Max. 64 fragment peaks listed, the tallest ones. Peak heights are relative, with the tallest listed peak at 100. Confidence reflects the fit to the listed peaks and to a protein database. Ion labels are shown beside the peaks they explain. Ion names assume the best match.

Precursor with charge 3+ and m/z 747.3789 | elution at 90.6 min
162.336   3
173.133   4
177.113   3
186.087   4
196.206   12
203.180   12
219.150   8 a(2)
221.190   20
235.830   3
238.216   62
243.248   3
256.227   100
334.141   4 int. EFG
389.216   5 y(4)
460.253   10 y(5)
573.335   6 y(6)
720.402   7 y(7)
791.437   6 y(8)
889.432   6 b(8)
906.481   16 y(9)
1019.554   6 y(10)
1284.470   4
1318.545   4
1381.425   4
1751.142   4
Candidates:
1. FVDDVLAEFGQIDAFIANAGK | 0.90
Mods: none | Formula: C103H154N24O32 | Monoisotopic mass: 2239.1161 Da | Error: -0.5 ppm | Matched intensity: 23% | Bonds covered: 8 of 20 | Observed mass: 2239.115 Da | Order not shown by the fragments: F1-E8, F9-Q11, N18-K21

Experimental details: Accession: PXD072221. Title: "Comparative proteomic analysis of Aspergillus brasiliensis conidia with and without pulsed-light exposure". Sample origin: Aspergillus brasiliensis CBS 101740. Sample conditions: strain: CBS 101740; material: conidia; treatment: pulsed light; dose: 1.24 J/cm2. Protease for the digest: trypsin. Mass spectrometer used: Q Exactive HF.